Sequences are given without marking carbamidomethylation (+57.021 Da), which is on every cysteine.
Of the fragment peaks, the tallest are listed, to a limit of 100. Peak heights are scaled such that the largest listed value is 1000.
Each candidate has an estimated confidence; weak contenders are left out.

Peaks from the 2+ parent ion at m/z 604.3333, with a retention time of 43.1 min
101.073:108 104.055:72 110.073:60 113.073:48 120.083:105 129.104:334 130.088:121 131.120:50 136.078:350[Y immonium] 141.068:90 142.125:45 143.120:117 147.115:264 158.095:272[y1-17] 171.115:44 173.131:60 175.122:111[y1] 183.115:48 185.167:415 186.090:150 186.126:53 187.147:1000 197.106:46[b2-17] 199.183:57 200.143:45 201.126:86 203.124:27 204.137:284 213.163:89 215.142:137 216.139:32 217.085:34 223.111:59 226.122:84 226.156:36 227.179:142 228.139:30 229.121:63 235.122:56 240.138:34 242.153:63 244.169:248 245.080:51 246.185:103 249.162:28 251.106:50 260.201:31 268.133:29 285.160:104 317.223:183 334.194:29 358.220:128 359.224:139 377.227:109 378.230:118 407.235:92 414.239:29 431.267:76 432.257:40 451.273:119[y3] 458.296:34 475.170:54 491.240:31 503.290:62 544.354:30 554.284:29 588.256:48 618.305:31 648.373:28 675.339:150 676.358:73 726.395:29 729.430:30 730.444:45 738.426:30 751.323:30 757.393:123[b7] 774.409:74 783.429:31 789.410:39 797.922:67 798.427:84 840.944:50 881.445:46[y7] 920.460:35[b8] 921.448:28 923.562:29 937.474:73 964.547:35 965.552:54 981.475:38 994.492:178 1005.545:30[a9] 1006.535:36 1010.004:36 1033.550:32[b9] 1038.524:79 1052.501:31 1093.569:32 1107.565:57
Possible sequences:
  GRLSVEDYLR | good, 90%
Monoisotopic mass: 1206.6357 Da | Precursor mass error: +13.5 ppm | Matched intensity: 13% | Protein's organism: Carnobacterium divergens | Observed mass: 1206.652 Da | Order not fixed by the main ion series: G1-L3, S4-D7
Probable co-eluting peptide: NAVIDEDSKVGHLTYVGDADLGK, 4+, precursor 604.81. Ions: y1 147.115; b2 186.090; y2 204.137; b3 285.160; y3 317.223; y5 503.290; y7 675.339; y8 774.409; y9 937.474; y10 1038.524

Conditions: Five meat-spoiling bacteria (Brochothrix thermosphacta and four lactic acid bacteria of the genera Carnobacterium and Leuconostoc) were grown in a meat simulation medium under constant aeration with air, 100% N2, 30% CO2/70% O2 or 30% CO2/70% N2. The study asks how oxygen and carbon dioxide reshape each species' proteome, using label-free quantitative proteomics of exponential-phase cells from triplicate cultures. Conditions of this sample: material: bacterial cells; medium: meat simulation medium; time: exponential growth phase. Protein cleavage by trypsin. Data were collected with HCD fragmentation on Q Exactive HF-X.